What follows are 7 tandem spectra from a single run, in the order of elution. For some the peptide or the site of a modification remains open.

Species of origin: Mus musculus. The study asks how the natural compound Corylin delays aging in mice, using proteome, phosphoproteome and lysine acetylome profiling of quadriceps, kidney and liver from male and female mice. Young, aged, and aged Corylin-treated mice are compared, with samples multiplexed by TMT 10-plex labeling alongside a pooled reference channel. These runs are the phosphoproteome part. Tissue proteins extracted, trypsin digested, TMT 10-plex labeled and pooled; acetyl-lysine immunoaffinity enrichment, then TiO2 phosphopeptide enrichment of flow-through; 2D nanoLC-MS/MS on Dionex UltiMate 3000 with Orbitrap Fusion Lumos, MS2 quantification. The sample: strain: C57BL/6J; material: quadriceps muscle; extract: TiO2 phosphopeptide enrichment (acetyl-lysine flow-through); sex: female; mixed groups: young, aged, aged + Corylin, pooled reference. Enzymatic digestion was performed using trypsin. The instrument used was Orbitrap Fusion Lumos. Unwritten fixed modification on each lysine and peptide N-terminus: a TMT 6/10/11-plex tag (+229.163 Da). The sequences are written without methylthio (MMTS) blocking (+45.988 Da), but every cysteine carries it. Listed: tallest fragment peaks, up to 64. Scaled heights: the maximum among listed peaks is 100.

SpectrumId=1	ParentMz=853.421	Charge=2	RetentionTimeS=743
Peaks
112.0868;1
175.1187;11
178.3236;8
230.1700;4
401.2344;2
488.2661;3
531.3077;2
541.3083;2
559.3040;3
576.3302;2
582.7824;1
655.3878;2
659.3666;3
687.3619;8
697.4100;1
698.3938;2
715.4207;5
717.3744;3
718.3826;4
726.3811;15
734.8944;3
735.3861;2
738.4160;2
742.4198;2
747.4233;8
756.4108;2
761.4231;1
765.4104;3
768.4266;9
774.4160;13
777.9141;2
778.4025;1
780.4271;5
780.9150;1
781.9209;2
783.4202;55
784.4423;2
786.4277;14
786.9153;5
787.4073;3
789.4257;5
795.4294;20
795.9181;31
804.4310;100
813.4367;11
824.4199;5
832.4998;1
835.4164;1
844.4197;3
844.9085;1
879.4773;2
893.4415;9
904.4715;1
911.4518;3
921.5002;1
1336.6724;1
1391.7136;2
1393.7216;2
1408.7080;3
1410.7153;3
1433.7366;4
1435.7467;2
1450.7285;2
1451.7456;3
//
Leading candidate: GNSAQHS(+79.97)PSSLRR [0.95]
Modified residues: phosphorylation on S7
Cleavages seen: 7 of 12
Protein match: Endonuclease/exonuclease/phosphatase family domain-containing protein 1 (Eepd1, Q3TGW2)
Ions assigned: prec-H3PO4^2 = 804.4310 | y1 = 175.1187 | b7-H3PO4 = 893.4415 | b5 = 687.3619 | y6 = 715.4207 | b6 = 824.4199 | b12-H3PO4 = 1433.7366 | cleaved tag = 230.1700 | b12-H3PO4^2 = 717.3744 | b4 = 559.3040 | prec-H2O^2 = 844.4197 | a5 = 659.3666 | b3 = 488.2661 | y6-NH3 = 698.3938 | b2 = 401.2344 | y7-H3PO4 = 784.4423 | a4 = 531.3077 | internal PSSLR = 541.3083 | y8-H3PO4 = 921.5002 | prec-NH3^2 = 844.9085 | immonium R-NH3 = 112.0868 | y6-H2O = 697.4100 | b10-H3PO4^2 = 582.7824

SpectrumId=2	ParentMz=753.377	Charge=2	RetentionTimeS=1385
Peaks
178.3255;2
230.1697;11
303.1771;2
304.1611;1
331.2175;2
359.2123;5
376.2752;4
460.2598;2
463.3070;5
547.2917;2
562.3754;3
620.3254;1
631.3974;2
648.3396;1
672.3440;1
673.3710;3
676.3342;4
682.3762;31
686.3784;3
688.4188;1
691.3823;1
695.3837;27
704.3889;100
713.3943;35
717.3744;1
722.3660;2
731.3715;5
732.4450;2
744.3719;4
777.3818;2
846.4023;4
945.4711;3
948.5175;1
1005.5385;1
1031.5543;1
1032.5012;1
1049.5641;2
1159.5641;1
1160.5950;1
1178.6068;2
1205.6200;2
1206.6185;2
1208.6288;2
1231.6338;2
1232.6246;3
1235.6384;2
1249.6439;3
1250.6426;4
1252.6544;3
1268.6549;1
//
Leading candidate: ETSETS(+79.97)VSK [0.98]
Modified residues: phosphorylation on S6
Cleavages seen: 8 of 8
Protein match: Nascent polypeptide-associated complex subunit alpha, muscle-specific form (Naca, P70670)
Ions assigned: prec-H3PO4^2 = 704.3889 | cleaved tag = 230.1697 | y2 = 463.3070 | b1 = 359.2123 | y1 = 376.2752 | prec-H2O^2 = 744.3719 | b4 = 676.3342 | b6-H3PO4 = 846.4023 | y3 = 562.3754 | b7-H3PO4 = 945.4711 | b2 = 460.2598 | y8-H3PO4 = 1049.5641 | y4-H3PO4 = 631.3974 | b3 = 547.2917 | a1 = 331.2175 | y5-H3PO4 = 732.4450 | b5 = 777.3818 | y7-H3PO4 = 948.5175 | b8-H3PO4 = 1032.5012 | a4 = 648.3396

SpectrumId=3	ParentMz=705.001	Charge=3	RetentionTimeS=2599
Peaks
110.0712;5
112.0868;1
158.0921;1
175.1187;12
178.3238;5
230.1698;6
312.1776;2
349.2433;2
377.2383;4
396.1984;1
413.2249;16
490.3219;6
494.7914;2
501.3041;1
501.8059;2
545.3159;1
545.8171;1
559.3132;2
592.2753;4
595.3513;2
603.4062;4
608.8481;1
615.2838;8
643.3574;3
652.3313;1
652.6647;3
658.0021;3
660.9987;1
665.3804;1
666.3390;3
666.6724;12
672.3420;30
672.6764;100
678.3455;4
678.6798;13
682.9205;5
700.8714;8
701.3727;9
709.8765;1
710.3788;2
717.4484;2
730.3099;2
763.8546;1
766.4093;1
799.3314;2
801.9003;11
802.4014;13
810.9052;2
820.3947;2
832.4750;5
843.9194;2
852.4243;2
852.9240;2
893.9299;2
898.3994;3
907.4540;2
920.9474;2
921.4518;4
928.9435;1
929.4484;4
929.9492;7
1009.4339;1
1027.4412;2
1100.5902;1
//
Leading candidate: FIINDREVS(+79.97)DSDTHR [0.99]
Modified residues: phosphorylation on S9
Cleavages seen: 13 of 14
Protein match: Myomesin 2 (Myom2, Q14BI5)
Ions assigned: prec-H3PO4^3 = 672.3420 | y3 = 413.2249 | b12-H3PO4^2 M+1 = 802.4014 | y1 = 175.1187 | b12-H3PO4^2 = 801.9003 | b10-H3PO4^2 M+1 = 701.3727 | b10-H3PO4^2 = 700.8714 | y5 = 615.2838 | cleaved tag = 230.1698 | b2 = 490.3219 | b5 = 832.4750 | immonium H = 110.0712 | y10-H3PO4^2 = 592.2753 | b1 = 377.2383 | b3 = 603.4062 | b14-H3PO4^2 M+1 = 921.4518 | y8-H3PO4 = 898.3994 | b9-H3PO4^2 = 643.3574 | b13-H3PO4^2 M+1 = 852.9240 | b14-H3PO4^2 = 920.9474 | b7^2 = 559.3132 | b6^2 = 494.7914 | y9-H3PO4 = 1027.4412 | a1 = 349.2433 | b13-H3PO4^2 = 852.4243 | b4 = 717.4484 | y2 = 312.1776 | y6 = 730.3099 | y7-H3PO4 = 799.3314 | y3-NH3 = 396.1984 | y1-NH3 = 158.0921 | b7-NH3 = 1100.5902 | b8^2 = 608.8481 | immonium R-NH3 = 112.0868

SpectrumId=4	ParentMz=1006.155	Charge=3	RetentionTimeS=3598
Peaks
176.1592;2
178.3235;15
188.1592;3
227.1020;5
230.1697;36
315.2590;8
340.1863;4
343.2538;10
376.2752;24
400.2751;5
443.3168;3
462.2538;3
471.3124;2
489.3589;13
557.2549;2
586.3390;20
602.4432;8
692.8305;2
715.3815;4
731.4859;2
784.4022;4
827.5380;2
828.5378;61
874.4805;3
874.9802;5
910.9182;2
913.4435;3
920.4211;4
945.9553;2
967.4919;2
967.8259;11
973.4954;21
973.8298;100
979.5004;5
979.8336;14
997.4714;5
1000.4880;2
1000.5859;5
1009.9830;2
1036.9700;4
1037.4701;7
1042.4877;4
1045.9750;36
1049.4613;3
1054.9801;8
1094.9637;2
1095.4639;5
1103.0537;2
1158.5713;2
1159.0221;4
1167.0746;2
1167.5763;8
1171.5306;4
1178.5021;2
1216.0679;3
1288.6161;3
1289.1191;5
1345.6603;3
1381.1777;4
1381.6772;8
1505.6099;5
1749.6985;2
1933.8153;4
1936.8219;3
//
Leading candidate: LGADES(+79.97)EEEGRSFSNVGDPEIIK [0.99]
Modified residues: phosphorylation on S6
Cleavages seen: 12 of 22
Protein match: Nardilysin (Nrdc, Q8BHG1)
Ions assigned: y5 = 828.5378 | b18-H3PO4^2 = 1045.9750 | cleaved tag = 230.1697 | y1 = 376.2752 | prec-H3PO4^3 = 973.4954 | b4 = 586.3390 | y2 = 489.3589 | b1 = 343.2538 | y3 = 602.4432 | a1 = 315.2590 | internal PE = 227.1020 | y22-H3PO4^2 M+1 = 1289.1191 | y14^2 M+1 = 874.9802 | b2 = 400.2751 | y7 = 1000.5859 | b18^2 M+1 = 1095.4639 | b6-H3PO4 = 784.4022 | b5 = 715.3815 | b20-H3PO4^2 = 1159.0221 | internal PEI = 340.1863 | b9-H3PO4 = 1171.5306 | b8-H3PO4 = 1042.4877 | y19^2 = 1216.0679 | a3 = 443.3168 | b7-H3PO4 = 913.4435 | y14^2 = 874.4805 | y22-H3PO4^2 = 1288.6161 | y19-H3PO4^2 = 1167.0746 | b3 = 471.3124 | prec-NH3^3 = 1000.4880 | b18^2 = 1094.9637 | y4 = 731.4859 | b11-H3PO4^2 = 692.8305

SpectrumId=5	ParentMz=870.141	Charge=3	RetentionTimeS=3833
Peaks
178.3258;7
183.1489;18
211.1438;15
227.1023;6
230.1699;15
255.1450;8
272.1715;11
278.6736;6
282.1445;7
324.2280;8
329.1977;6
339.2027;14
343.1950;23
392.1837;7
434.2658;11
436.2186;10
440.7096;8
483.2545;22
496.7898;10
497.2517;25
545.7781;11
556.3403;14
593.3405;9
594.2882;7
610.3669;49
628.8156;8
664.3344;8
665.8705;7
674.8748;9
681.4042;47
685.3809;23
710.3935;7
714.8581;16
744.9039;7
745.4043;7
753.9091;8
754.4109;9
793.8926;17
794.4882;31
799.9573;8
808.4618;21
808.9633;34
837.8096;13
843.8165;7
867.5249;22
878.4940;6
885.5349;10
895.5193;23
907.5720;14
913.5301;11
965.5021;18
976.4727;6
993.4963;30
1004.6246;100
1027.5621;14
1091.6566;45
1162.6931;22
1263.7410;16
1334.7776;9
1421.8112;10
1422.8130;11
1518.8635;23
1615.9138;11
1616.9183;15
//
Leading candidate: TRS(+79.97)EPLPPSATASPLLAPLQPR [0.60]; T(+79.97)RSEPLPPSATASPLLAPLQPR [0.40]
Ions assigned (best match): y9 = 1004.6246 | y5 = 610.3669 | y6 = 681.4042 | y10 = 1091.6566 | y16^2 M+1 = 808.9633 | y7 = 794.4882 | b6 = 993.4963 | b6^2 = 497.2517 | b4-H3PO4 = 685.3809 | y15 = 1518.8635 | b4-H3PO4^2 = 343.1950 | b6-H3PO4 = 895.5193 | y11 = 1162.6931 | y16^2 = 808.4618 | internal PL-CO = 183.1489 | a6 = 965.5021 | b13-H2O^2 = 793.8926 | b11-H2O^2 = 714.8581 | y12 = 1263.7410 | y16 M+1 = 1616.9183 | internal PL = 211.1438 | cleaved tag = 230.1699 | b3-H3PO4 = 556.3403 | y8 = 907.5720 | internal PLQ = 339.2027 | y16 = 1615.9138 | b7^2 = 545.7781 | y2 = 272.1715 | y14 M+1 = 1422.8130 | y18^2 = 913.5301 | y14 = 1421.8112 | b7-H3PO4^2 = 496.7898 | b13-H3PO4^2 M+1 = 754.4109 | y5-NH3 = 593.3405 | b11-H3PO4^2 = 674.8748 | y13 = 1334.7776 | b13-H3PO4^2 = 753.9091 | b5^2 = 440.7096 | y2-NH3 = 255.1450 | b9-H2O^2 = 628.8156 | b10-H2O^2 = 664.3344 | internal PLL = 324.2280 | b4^2 = 392.1837 | b12-H3PO4^2 = 710.3935 | internal PPS = 282.1445 | b3-H3PO4^2 = 278.6736 | b6-NH3 = 976.4727 | internal EP = 227.1023

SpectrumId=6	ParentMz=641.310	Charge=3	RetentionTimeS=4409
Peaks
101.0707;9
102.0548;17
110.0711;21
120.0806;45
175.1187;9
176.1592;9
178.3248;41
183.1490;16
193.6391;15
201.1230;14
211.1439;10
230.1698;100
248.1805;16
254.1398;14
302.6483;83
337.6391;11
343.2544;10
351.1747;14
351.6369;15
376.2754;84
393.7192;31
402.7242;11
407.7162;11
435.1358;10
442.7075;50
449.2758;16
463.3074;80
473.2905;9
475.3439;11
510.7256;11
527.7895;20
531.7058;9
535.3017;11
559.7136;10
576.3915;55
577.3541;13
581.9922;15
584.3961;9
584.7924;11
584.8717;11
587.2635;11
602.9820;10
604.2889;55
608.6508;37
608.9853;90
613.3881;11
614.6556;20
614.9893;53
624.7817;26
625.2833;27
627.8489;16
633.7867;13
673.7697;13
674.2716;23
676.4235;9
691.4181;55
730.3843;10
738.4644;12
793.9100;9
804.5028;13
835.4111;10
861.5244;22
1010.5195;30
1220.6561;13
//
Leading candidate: RCS(+79.97)PLCGLDLSK [0.99]
Modified residues: phosphorylation on S3
Cleavages seen: 9 of 11
Protein match: Hypermethylated in cancer 1 protein (Hic1, Q9R1Y5)
Ions assigned: cleaved tag = 230.1698 | y1 = 376.2754 | b3-H3PO4^2 = 302.6483 | y2 = 463.3074 | b3-H3PO4 = 604.2889 | y4 = 691.4181 | y3 = 576.3915 | prec-H3PO4^3 = 608.6508 | y7 = 1010.5195 | b9-H3PO4^2 M+1 = 625.2833 | b9-H3PO4^2 = 624.7817 | a3 = 674.2716 | y6 = 861.5244 | internal PL-CO = 183.1490 | b3^2 = 351.6369 | b1^2 = 193.6391 | b4-H3PO4^2 = 351.1747 | internal LS = 201.1230 | y9 = 1220.6561 | b9^2 = 673.7697 | y5 = 804.5028 | b5-H3PO4^2 = 407.7162 | b7-H3PO4^2 = 510.7256 | internal CGLD = 435.1358 | b7^2 = 559.7136 | internal PL = 211.1439

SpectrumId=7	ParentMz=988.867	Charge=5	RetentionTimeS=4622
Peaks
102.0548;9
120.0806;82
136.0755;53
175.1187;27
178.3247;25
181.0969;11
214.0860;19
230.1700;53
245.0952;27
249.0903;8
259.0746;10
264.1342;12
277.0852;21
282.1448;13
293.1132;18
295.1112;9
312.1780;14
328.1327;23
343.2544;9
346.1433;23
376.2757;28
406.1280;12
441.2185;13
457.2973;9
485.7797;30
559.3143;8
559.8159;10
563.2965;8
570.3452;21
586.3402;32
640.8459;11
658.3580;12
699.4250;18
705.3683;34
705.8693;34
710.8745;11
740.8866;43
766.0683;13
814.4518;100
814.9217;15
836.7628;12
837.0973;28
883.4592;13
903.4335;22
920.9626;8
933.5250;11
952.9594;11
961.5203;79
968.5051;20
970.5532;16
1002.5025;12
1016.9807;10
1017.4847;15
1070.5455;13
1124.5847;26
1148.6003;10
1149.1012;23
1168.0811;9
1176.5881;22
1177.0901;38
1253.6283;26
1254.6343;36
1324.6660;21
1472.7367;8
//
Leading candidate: LNEIDFYEAFM(+15.99)EEPM(+15.99)TIPDKPNSEEEIVS(+79.97)FVEEHRR [0.45]; LNEIDFYEAFM(+15.99)EEPM(+15.99)TIPDKPNS(+79.97)EEEIVSFVEEHRR [0.40]
Protein match: Calsequestrin-1 (Casq1, O09165)
Ions assigned (best match): b5 = 814.4518 | immonium F = 120.0806 | b6 = 961.5203 | immonium Y = 136.0755 | cleaved tag = 230.1700 | y19-H3PO4^2 = 1254.6343 | b3 = 586.3402 | y1 = 175.1187 | b7 = 1124.5847 | b8 = 1253.6283 | y17-H3PO4^2 M+1 = 1149.1012 | internal PM(+15.99)T = 346.1433 | internal PM(+15.99)T-H2O = 328.1327 | b9 = 1324.6660 | internal PDK = 570.3452 | b4 = 699.4250 | internal M(+15.99)EE = 406.1280 | a6 = 933.5250 | y17-H3PO4^2 = 1148.6003 | b1 = 343.2544 | immonium E = 102.0548 | b2 = 457.2973